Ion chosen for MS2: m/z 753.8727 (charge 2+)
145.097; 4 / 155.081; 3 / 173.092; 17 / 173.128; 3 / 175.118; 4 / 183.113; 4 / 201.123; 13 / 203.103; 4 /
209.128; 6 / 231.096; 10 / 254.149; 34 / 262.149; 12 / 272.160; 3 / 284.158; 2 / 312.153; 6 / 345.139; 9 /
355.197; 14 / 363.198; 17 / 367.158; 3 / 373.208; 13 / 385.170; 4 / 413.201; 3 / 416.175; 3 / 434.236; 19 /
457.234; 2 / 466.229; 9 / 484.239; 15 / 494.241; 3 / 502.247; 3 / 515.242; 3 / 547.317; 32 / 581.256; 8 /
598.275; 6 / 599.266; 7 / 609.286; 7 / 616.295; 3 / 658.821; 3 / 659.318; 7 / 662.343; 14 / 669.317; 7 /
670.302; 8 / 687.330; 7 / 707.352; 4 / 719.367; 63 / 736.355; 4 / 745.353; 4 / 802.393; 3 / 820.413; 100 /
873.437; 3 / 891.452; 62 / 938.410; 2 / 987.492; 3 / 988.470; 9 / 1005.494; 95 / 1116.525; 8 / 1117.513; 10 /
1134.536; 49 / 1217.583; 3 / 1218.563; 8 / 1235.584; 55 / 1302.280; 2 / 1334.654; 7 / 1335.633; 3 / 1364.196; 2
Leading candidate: ATVTENATGDLATSR - 99%
Formula: C60H103N19O26
Calculated monoisotopic mass: 1505.7322 Da
Precursor mass error: -0.9 ppm
Explained intensity: 92%
Protein's organism: Homo sapiens
Peak identities:
- 145.097: a2
- 155.081: b2-H2O
- 173.092: b2
- 173.128: internal-TV-CO
- 175.118: y1
- 183.113: internal-TV-H2O
- 201.123: internal-TV
- 203.103: internal-TE-CO
- 231.096: internal-TE
- 254.149: b3-H2O
- 262.149: y2
- 272.160: b3
- 345.139: internal-TEN
- 355.197: b4-H2O
- 363.198: y3
- 373.208: b4
- 416.175: internal-TENA
- 434.236: y4
- 484.239: b5-H2O
- 494.241: y10-H2O++
- 502.247: b5
- 547.317: y5
- 598.275: b6-H2O
- 599.266: b6-NH3
- 609.286: y12-H2O++
- 616.295: b6
- 658.821: y13-H2O++
- 659.318: y13-NH3++
- 662.343: y6
- 669.317: b7-H2O
- 670.302: b7-NH3
- 687.330: b7
- 719.367: y7
- 745.353: precursor-NH3++
- 820.413: y8
- 873.437: y9-H2O
- 891.452: y9
- 987.492: y10-H2O
- 988.470: y10-NH3
- 1005.494: y10
- 1116.525: y11-H2O
- 1117.513: y11-NH3
- 1134.536: y11
- 1217.583: y12-H2O
- 1218.563: y12-NH3
- 1235.584: y12
- 1334.654: y13

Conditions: organism=Homo sapiens. Acquired with HCD fragmentation.